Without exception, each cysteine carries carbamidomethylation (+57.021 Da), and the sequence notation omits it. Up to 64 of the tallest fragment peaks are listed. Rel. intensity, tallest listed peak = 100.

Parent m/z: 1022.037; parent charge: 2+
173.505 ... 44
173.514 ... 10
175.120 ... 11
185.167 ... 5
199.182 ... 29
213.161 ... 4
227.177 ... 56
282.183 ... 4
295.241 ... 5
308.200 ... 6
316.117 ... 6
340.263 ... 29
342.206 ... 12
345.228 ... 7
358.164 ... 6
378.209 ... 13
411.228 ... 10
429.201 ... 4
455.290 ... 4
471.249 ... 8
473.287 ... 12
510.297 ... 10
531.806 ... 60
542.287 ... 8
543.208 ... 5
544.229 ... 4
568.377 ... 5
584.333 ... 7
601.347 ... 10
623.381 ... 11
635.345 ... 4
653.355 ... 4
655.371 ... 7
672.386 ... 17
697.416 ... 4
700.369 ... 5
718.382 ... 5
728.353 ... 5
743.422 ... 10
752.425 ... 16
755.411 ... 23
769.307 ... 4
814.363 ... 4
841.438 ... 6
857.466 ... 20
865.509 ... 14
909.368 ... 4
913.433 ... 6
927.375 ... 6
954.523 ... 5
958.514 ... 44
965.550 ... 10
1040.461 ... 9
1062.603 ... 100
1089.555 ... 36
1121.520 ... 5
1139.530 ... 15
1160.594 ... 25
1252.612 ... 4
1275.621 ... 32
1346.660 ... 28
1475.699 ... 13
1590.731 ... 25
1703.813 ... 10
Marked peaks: y(1) (175.120); y(4) (473.287); y(5) (601.347); y(6) (672.386); y(7) (743.422); y(8) (857.466); y(9) (958.514); y(10) (1089.555); y(11) (1160.594); y(12) (1275.621); y(13) (1346.660); y(14) (1475.699); y(15) (1590.731); y(16) (1703.813); b(2) (227.177); b(3) (340.263); b(5) (568.377); b(6) (697.416); b(9) (954.523); y(9)-NH3^2 (471.249); a(2) (199.182); DEA internal (316.117); ILD internal (342.206); LDE internal (358.164); LDEA internal (429.201); IILD internal (455.290)
Proposed peptides:
1. LIILDEADAMTNAAQNALR (prob. 0.99)
Elemental formula: C86H147N25O30S; Share of listed intensity explained: 50%; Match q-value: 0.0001; Species: Saccharomyces cerevisiae

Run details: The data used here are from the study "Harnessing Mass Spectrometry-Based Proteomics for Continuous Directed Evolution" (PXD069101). Sample origin: Saccharomyces cerevisiae. Sample conditions: method: nano C18 LC, Orbitrap Fusion DDA, label-free. Cleavage enzyme: trypsin. Spectra were acquired by HCD fragmentation.